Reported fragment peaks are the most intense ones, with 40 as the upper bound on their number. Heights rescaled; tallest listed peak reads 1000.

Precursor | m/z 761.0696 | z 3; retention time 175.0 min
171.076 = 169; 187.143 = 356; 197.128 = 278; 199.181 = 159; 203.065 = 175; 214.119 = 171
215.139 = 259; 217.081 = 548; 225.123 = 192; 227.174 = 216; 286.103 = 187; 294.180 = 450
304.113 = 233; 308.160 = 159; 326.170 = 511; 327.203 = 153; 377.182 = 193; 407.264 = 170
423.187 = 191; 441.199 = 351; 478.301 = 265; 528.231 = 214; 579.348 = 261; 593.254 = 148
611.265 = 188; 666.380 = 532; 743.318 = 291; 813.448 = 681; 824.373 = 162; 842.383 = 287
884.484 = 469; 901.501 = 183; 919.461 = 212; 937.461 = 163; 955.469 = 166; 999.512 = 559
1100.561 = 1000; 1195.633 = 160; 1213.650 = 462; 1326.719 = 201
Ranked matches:
1) (-17.03)-QLTDSTGGVLLLTDAFSTAIFK [very strong, 99%]
Elemental formula: C104H165N23O34; Monoisotopic mass: 2280.1889 Da; Precursor error: -0.9 ppm; Intensity explained: 92%; Bond coverage: 17 of 21; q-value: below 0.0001; Protein match: Protein transport protein SEC23 (SEC23, P15303); Measured neutral mass: 2280.187 Da; Residues whose order the peaks leave open: Q1-L2, T6-G8, F21-K22
Matched peaks:
171.076 = 169 "unassigned"; 187.143 = 356 "internal LT-CO"; 197.128 = 278 "a2"; 199.181 = 159 "internal LL-CO"; 203.065 = 175 "internal DS"; 214.119 = 171 "internal GGV"
215.139 = 259 "internal LT"; 217.081 = 548 "internal TD"; 225.123 = 192 "b2"; 227.174 = 216 "internal LL"; 286.103 = 187 "internal TDS-H2O"; 294.180 = 450 "y2"
304.113 = 233 "internal TDS"; 308.160 = 159 "b3-H2O"; 326.170 = 511 "b3"; 327.203 = 153 "internal GGVL"; 377.182 = 193 "unassigned"; 407.264 = 170 "y3"
423.187 = 191 "b4-H2O"; 441.199 = 351 "b4"; 478.301 = 265 "y4"; 528.231 = 214 "b5"; 579.348 = 261 "y5"; 593.254 = 148 "unassigned"
611.265 = 188 "b6-H2O"; 666.380 = 532 "y6"; 743.318 = 291 "b8"; 813.448 = 681 "y7"; 824.373 = 162 "b9-H2O"; 842.383 = 287 "b9"
884.484 = 469 "y8"; 901.501 = 183 "unassigned"; 919.461 = 212 "unassigned"; 937.461 = 163 "b10-H2O"; 955.469 = 166 "b10"; 999.512 = 559 "y9"
1100.561 = 1000 "y10"; 1195.633 = 160 "y11-H2O"; 1213.650 = 462 "y11"; 1326.719 = 201 "y12"

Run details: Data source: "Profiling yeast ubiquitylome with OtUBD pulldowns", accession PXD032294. The sample was obtained from Saccharomyces cerevisiae. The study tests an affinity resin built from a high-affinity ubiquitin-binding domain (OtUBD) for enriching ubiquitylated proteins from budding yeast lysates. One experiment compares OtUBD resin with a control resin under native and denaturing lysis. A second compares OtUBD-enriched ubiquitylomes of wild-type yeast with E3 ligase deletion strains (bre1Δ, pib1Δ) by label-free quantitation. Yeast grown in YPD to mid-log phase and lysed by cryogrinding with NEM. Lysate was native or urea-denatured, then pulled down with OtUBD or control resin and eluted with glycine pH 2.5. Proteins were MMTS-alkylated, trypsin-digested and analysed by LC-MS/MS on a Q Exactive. Experimental condition: material: whole cell lysate, affinity pulldown eluate; medium: YPD; time: mid-exponential phase. enzyme=trypsin. Acquired on Q Exactive.